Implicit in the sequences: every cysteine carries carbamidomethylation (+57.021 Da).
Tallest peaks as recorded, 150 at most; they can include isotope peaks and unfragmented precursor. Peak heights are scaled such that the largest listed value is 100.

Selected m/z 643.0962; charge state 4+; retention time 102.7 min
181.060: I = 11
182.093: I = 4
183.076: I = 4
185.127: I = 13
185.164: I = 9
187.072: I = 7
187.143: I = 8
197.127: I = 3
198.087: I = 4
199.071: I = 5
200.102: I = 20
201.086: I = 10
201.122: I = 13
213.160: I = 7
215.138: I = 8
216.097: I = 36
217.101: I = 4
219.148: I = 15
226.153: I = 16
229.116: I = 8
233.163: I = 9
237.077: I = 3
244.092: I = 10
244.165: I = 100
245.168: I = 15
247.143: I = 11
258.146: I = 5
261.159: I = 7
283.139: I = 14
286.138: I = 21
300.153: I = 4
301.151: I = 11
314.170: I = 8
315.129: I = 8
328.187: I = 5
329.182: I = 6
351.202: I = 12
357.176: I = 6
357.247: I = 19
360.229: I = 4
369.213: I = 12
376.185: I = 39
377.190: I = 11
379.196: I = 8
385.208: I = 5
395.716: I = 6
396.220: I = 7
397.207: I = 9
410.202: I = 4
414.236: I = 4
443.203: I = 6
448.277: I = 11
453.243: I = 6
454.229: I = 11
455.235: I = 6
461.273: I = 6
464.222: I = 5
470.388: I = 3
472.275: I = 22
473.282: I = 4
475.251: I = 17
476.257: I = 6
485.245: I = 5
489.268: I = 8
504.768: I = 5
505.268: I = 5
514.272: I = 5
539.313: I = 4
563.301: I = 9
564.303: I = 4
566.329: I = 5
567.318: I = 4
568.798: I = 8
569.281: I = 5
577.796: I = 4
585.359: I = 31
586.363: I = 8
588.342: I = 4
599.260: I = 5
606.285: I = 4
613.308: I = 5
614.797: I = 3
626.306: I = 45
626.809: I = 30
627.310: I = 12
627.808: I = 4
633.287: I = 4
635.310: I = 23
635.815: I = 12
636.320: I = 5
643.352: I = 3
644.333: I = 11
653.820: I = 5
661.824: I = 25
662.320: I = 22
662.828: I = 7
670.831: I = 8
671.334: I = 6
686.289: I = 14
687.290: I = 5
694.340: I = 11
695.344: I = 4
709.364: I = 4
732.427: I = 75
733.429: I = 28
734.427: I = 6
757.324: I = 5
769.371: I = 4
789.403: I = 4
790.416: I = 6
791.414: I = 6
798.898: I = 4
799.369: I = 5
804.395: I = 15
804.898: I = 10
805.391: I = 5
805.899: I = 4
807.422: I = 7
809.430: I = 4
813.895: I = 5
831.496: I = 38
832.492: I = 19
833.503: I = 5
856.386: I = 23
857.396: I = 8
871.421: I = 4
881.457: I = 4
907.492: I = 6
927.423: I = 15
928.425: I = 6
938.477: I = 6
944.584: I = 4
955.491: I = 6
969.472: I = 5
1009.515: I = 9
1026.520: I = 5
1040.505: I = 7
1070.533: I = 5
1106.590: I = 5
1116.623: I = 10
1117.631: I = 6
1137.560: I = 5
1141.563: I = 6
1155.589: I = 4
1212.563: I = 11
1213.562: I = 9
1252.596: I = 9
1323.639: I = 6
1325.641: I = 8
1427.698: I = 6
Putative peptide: QATIGISHFAQDALGDIVFLDLPK - confident, 99%
Backbone bonds with an ion: 16 of 23
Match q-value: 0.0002
Protein: Glycine cleavage system H protein (gcvH, A0A0K2GBJ0)
Organism: Nitrospira moscoviensis
Residues the ladder does not order: Q1-A2, G5-F9, G15-D16, P23-K24
Fragment assignments: y_2+ 244.165, y_6+ 732.427, b_12-H2O++ 626.306, int FLD 376.185, y_7+ 831.496, int QD-CO 216.097, y_5+ 585.359, b_12-H2O++ 13C 626.809, y_6+ 13C 733.429, b_13-H2O++ 661.824, b_12++ 635.310, y_4+ 472.275, b_13-H2O++ 13C 662.320, int LGD 286.138, b_2+ 200.102, y_3+ 357.247, y_7+ 13C 832.492, int DIVF 475.251, y_2-H2O+ 226.153, y_2+ 13C 245.168, int VF-CO 219.148, b_16-H2O++ 804.395, b_3-H2O+ 283.139, int IS 201.122, int AL 185.127, b_12-H2O++ 13C2 627.310, b_12++ 13C 635.815, b_3+ 301.151, b_5-NH3+ 454.229, int FLD 13C 377.190, int VF 247.143, b_16-H2O++ 13C 804.898, y_10+ 1116.623, int QD 244.092, b_4-NH3+ 397.207, b_12-NH3+ 1252.596, int FL-CO 233.163, b_10-NH3+ 1009.515, int IV-CO 185.164, b_11-H2O++ 568.798, int DI 229.116, int TI-CO 187.143, int TI 215.138, int FLDL 489.268, b_13++ 670.831, y_5+ 13C 586.363, int AQD 315.129, int FL 261.159, int IV 213.160, b_4-H2O+ 396.220, int DA 187.072, b_8-H2O+ 790.416, b_5-NH3+ 13C 455.235, b_13++ 13C 671.334, b_8-H2O+ 13C 791.414, y_10+ 13C 1117.631, b_8-H2O++ 395.716, int DIVF 13C 476.257, b_5-H2O+ 453.243, int DALG 357.176, y_6+ 13C2 734.427, int SHFA 443.203, b_9+ 955.491, b_9-NH3+ 938.477, b_13-NH3+ 1323.639, y_7+ 13C2 833.503, b_6-H2O+ 566.329, int DIV 328.187, b_10-H2O++ 504.768, int GDIV 385.208, int ISHF 485.245, b_10+ 1026.520, b_12++ 13C2 636.320, b_11-NH3++ 569.281, int GIS 258.146, b_10-H2O++ 13C 505.268, b_11-NH3+ 1137.560, b_11++ 577.796, y_8+ 944.584, b_2-NH3+ 183.076, int QD-CO 13C 217.101, b_12-H2O++ 13C3 627.808, int IVF 360.229, int DAL 300.153, b_6-NH3+ 567.318, b_4+ 414.236, b_2-H2O+ 182.093, y_4+ 13C 473.282, int TI-H2O 197.127

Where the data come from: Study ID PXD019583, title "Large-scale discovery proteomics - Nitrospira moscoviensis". The sample was sourced from Nitrospira moscoviensis. Sample details: run type: fraction series; strain: M-1; genome: NZ_CP011801.1; material: cells; medium: NOB mineral salts medium with nitrite; setting: membrane bioreactor, steady state; extract: soluble protein fraction, high pH reversed-phase fractionated; fraction: high pH fraction 7. Cleaved with trypsin. The peptides were measured on Q Exactive.